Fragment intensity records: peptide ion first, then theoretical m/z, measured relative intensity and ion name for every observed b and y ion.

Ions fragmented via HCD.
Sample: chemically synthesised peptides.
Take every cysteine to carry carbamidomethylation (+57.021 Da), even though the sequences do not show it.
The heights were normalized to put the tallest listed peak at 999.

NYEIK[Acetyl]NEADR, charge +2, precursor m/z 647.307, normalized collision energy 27
175.12 300 y1
278.11 829 b2
290.15 110 y2
361.18 170 y3
387.69 80 y6(2+)
407.16 769 b3
444.23 100 y7(2+)
490.23 180 y4
520.24 100 b4
590.29 140 y9(2+)
604.27 789 y5
690.35 50 b5
774.37 999 y6
887.46 779 y7
1016.50 899 y8

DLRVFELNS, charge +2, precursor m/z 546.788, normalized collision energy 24
106.05 110 y1
220.09 529 y2
229.12 60 b2
333.18 110 y3
380.70 140 b6(2+)
385.22 110 b3
437.25 220 b7(2+)
462.22 50 y4
484.29 110 b4
494.27 340 b8(2+)
609.29 20 y5
631.36 260 b5
708.36 10 y6
760.40 879 b6
864.46 30 y7
873.48 999 b7
987.53 140 b8

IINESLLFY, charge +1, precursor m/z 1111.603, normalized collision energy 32
227.18 270 b2
329.15 110 y2
341.22 320 b3
470.26 270 b4
557.29 999 b5
670.38 509 b6
783.46 100 b7

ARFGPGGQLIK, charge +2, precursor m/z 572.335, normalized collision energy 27
147.11 599 y1
260.20 400 y2
386.20 400 b8(2+)
442.74 400 b9(2+)
771.39 599 b8
884.47 999 b9
997.56 799 b10